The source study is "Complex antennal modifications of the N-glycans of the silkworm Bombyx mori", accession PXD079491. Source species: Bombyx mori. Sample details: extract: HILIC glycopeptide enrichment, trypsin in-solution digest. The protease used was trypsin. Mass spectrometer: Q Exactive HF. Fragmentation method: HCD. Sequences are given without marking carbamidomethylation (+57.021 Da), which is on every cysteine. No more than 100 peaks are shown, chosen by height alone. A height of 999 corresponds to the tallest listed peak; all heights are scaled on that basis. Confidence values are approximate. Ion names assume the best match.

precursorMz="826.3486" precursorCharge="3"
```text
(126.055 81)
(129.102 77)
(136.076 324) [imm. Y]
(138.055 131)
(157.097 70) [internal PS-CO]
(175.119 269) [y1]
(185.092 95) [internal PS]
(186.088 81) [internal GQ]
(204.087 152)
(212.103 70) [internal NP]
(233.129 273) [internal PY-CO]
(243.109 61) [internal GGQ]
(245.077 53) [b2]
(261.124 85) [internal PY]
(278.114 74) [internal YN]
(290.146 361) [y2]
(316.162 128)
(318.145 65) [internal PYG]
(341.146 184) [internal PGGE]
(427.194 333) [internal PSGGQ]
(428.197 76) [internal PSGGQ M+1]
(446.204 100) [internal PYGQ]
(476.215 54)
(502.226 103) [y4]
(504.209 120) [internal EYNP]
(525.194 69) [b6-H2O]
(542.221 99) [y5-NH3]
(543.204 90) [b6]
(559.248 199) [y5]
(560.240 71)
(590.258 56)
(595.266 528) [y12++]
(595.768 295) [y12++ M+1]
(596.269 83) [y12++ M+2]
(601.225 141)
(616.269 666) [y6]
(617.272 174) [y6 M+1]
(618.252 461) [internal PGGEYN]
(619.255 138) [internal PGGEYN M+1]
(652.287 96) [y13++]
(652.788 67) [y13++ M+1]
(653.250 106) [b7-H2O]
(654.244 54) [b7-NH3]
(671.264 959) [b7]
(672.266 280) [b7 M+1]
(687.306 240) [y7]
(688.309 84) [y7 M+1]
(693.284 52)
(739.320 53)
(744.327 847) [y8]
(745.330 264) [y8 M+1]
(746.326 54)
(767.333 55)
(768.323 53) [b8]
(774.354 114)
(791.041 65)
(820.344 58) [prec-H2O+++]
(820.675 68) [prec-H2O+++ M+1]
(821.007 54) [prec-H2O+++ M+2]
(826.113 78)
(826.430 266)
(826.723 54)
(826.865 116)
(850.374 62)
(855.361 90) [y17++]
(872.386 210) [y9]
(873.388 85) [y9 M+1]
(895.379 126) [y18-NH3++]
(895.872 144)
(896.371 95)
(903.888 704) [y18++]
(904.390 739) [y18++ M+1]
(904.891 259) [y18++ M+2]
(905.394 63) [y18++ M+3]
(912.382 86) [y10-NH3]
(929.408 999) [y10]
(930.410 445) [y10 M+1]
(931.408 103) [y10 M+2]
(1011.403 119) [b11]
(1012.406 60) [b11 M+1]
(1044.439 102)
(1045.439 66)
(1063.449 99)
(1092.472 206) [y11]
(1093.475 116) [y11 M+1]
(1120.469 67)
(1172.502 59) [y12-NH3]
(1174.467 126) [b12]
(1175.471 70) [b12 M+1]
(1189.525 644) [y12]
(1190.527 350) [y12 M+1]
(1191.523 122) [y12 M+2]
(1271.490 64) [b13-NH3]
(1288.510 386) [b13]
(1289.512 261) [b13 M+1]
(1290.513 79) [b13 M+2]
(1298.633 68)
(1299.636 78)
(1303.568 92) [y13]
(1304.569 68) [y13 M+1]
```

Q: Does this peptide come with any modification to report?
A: The answer is no.

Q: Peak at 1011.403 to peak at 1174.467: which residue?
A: Gap 163.064: tyrosine (Y), residue mass 163.063.

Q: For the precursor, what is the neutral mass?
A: In daltons, 2476.024, from (m/z − 1.00728) × 3.

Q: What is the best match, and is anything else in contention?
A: EDPSGGQPGGEYNPYGQGAGGPDDR - very strong, 99%

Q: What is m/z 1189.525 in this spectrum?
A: The peak at m/z 1189.525 is the ion y12, which here means the last 12 residues (PYGQGAGGPDDR), charge 1+.